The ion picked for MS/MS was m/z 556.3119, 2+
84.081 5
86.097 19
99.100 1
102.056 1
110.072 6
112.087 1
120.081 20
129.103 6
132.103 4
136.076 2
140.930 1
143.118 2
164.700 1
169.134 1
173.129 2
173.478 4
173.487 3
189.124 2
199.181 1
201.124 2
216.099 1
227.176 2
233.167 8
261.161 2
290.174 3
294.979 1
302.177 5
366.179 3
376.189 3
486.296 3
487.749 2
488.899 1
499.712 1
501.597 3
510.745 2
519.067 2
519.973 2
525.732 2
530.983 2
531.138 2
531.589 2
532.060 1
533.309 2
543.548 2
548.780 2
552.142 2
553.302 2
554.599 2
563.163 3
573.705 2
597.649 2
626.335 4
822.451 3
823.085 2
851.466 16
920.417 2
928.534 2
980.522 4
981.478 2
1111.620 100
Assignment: FLDIHPVTGI (0.99)
Modified residues: none
Molecular formula: C53H82N12O14
Mass error: +1.7 ppm
Share of listed intensity explained: 69%
Source protein: Scavenger receptor class B member 1 (SCARB1, Q8WTV0)
Taxon: Homo sapiens
Measured neutral mass: 1110.609 Da
Fragment ions:
| m/z | ion |
|---|---|
| 1111.620 | precursor |
| 120.081 | immonium F |
| 86.097 | immonium L/I |
| 851.466 | y8 |
| 233.167 | a2 |
| 110.072 | immonium H |
| 132.103 | y1 |
| 626.335 | b5 |
| 980.522 | b9 |
| 366.179 | int. DIH |
| 486.296 | y5 |
| 290.174 | y3 |
| 376.189 | b3 |
| 822.451 | b7 |
| 261.161 | b2 |
| 189.124 | y2 |

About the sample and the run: This sample is of Homo sapiens origin. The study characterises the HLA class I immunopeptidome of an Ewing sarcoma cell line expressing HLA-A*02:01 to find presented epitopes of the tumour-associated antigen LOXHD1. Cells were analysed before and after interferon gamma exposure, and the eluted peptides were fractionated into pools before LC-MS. Conditions of this sample: run type: fraction series; strain: SK-N-MC expressing HLA-A*02:01; material: cells; health: Ewing sarcoma; treatment: untreated; extract: HLA class I peptides (bb7.2 immunoprecipitation); fraction: 9. Proteolytic digestion was not part of the sample preparation. The instrument in this experiment was Orbitrap Fusion.